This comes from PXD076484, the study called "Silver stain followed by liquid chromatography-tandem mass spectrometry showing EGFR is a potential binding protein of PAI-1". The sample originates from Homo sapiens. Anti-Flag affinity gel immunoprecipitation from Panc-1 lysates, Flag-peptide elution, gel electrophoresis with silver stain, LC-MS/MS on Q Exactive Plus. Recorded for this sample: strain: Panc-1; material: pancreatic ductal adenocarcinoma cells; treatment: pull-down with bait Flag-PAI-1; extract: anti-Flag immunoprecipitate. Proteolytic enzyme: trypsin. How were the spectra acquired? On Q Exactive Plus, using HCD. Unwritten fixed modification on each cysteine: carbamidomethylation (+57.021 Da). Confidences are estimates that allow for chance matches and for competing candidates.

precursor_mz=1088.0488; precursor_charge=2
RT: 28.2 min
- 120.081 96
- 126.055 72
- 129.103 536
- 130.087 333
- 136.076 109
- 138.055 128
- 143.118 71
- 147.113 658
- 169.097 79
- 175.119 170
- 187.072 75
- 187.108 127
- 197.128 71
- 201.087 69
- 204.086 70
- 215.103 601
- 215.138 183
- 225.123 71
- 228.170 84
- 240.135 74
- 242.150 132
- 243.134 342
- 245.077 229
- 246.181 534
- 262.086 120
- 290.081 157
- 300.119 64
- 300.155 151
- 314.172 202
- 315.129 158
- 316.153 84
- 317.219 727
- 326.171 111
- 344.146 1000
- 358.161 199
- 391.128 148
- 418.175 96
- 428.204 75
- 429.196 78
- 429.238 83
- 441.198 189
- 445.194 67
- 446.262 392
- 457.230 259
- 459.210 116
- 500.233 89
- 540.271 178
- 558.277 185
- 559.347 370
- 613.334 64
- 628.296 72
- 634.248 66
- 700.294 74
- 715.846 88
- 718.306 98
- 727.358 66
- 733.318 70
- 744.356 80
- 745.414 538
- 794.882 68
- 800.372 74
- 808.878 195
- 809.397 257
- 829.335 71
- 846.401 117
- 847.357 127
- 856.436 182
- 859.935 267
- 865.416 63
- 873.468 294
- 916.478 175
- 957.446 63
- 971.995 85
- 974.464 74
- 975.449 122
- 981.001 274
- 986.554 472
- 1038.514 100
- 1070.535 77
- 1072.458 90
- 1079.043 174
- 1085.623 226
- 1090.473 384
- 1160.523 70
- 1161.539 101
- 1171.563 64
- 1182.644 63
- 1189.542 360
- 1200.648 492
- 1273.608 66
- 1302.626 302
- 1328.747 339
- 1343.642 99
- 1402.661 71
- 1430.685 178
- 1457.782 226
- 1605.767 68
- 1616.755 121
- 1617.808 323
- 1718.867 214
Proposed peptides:
- VDELTCEKDVLQGELEAVK - 99%
Mods: only the fixed ones
Chemical formula: C92H155N23O35S
Calculated mass: 2174.0777 Da
Error: +2.5 ppm
Share of listed intensity explained: 84%
Bond coverage: 18 of 18
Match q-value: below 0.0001
Organism: Homo sapiens
Observed mass: 2174.083 Da
Residues whose order the peaks leave open: none
Matched peaks: 129.103 (y1-H2O), 130.087 (y1-NH3), 147.113 (y1), 187.072 (GE internal), 187.108 (a2), 197.128 (LT-H2O internal), 201.087 (EA internal), 215.103 (b2), 215.138 (LT internal), 225.123 (EL-H2O internal), 228.170 (y2-H2O), 242.150 (LQ internal), 243.134 (EL internal), 245.077 (DE internal), 246.181 (y2), 262.086 (TC internal), 290.081 (CE internal), 300.155 (GEL internal), 314.172 (LEA internal), 315.129 (QGE internal), 316.153 (a3), 317.219 (y3), 344.146 (b3), 358.161 (DEL internal), 391.128 (TCE internal), 418.175 (CEK internal), 429.196 (GELE internal), 429.238 (y4-NH3), 446.262 (y4), 457.230 (b4), 459.210 (DELT internal), 540.271 (b5-H2O), 558.277 (b5), 559.347 (y5), 700.294 (b6-H2O), 715.846 (b12²⁺), 718.306 (b6), 744.356 (b13²⁺), 745.414 (y7), 800.372 (b14-NH3²⁺), 808.878 (b14²⁺), 829.335 (b7-H2O), 847.357 (b7), 856.436 (y8-NH3), 859.935 (y15²⁺), 865.416 (b15²⁺), 873.468 (y8), 916.478 (y16²⁺), 971.995 (y17-H2O²⁺), 975.449 (b8), 981.001 (y17²⁺), 986.554 (y9), 1038.514 (y18²⁺), 1072.458 (b9-H2O), 1079.043 (p-H2O²⁺), 1085.623 (y10), 1090.473 (b9), 1161.539 (a10), 1182.644 (y11-H2O), 1189.542 (b10), 1200.648 (y11), 1302.626 (b11), 1328.747 (y12), 1430.685 (b12), 1457.782 (y13), 1616.755 (b14), 1617.808 (y14), 1718.867 (y15)